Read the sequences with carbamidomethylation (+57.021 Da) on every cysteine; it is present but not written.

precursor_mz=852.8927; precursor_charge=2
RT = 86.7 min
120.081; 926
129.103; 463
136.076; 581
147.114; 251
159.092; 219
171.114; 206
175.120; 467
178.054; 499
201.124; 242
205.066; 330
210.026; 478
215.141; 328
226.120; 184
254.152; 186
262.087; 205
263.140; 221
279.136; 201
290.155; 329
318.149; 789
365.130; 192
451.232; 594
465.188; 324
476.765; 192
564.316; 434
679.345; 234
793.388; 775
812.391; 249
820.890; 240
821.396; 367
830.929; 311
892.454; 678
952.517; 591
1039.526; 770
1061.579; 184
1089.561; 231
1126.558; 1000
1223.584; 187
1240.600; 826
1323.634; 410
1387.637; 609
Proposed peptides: {"M(+15.99)GIM(+15.99)NSFVNDIFER": "99%"}
Modifications: oxidation on M1 and oxidation on M4; Elemental formula: C73H113N19O24S2; Monoisotopic mass: 1703.7647 Da; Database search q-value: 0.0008; Order not fixed by the main ion series: M1-G2, F12-E13
Assignments: 120.081 (imm. F), 171.114 (int(GI)), 175.120 (y1), 205.066 (b2), 254.152 (b3-CH4SO), 262.087 (int(M(+15.99)N)), 290.155 (a3), 318.149 (b3), 451.232 (y3), 465.188 (b4), 564.316 (y4), 679.345 (y5), 793.388 (y6), 820.890 (precursor-CH4SO²⁺), 821.396 (precursor-CH4SO²⁺ iso1), 892.454 (y7), 1039.526 (y8), 1126.558 (y9), 1223.584 (y10-NH3), 1240.600 (y10), 1323.634 (y11-CH4SO), 1387.637 (y11)

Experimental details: The protease used was trypsin. These are HCD spectra acquired on Q Exactive.